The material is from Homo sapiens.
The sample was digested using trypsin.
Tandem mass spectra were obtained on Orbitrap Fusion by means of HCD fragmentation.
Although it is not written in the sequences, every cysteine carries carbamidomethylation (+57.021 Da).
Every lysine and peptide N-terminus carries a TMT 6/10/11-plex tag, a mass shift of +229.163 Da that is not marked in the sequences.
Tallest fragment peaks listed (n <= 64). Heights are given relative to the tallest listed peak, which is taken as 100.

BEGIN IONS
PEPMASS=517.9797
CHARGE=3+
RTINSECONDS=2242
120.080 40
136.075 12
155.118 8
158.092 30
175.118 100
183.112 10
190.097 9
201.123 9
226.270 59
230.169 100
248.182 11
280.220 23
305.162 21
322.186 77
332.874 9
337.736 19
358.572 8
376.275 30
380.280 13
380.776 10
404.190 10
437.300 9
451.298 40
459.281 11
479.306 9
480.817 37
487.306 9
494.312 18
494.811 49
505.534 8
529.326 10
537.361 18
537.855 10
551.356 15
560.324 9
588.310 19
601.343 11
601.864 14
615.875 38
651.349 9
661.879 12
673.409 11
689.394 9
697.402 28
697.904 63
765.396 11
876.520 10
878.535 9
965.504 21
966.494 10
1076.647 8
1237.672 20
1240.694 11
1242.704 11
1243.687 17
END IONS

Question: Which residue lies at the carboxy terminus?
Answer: Arginine, symbol R.

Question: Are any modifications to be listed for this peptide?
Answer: No, there is none to report.

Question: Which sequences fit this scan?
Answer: KSLNSIEFR
Match probability: 99%

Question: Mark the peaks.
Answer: immonium F at 120.08; y1-NH3 at 158.09; y1 at 175.12; tag ion at 230.17; y2-NH3 at 305.16; y2 at 322.19; b2(2+) at 337.74; b4(2+) at 451.30; b5(2+) at 494.81; b6(2+) at 551.36; b7(2+) at 615.88; y5 at 651.35; y6 at 765.40; y8 at 965.50